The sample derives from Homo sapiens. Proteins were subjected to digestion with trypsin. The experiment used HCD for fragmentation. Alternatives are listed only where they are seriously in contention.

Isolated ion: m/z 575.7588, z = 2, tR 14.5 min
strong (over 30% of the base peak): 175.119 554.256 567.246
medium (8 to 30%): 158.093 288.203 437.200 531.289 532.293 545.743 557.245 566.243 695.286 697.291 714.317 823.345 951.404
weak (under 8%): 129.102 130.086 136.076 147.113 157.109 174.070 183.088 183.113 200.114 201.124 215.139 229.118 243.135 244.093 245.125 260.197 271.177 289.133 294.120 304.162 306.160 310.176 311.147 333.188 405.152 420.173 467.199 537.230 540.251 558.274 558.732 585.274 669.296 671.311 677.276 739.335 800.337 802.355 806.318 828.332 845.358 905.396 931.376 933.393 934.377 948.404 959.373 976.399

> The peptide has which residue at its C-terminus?
Arginine (R).

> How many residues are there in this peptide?
Its length is 8 residues.

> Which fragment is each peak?
157.11: y1-H2O
158.09: y1-NH3
175.12: y1
200.11: b1
289.13: y2-NH3
306.16: y2
311.15: b2-NH3
420.17: y3-NH3
437.20: y3
467.20: y7-H2O²⁺
566.24: y4
567.25: p-NH3²⁺
585.27: b4
677.28: y5-H2O
695.29: y5
697.29: b5-NH3
714.32: b5
806.32: y6-NH3
823.35: y6
828.33: b6-NH3
845.36: b6
933.39: y7-H2O
934.38: y7-NH3
948.40: a7
951.40: y7
959.37: b7-NH3
976.40: b7

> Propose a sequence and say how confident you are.
1) (+43.01)-RQQEEMMR, 99%

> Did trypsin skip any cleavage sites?
The sequence shows 1: after R1.

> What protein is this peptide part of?
Non-POU domain-containing octamer-binding protein (NONO, Q15233), residues 357 to 364.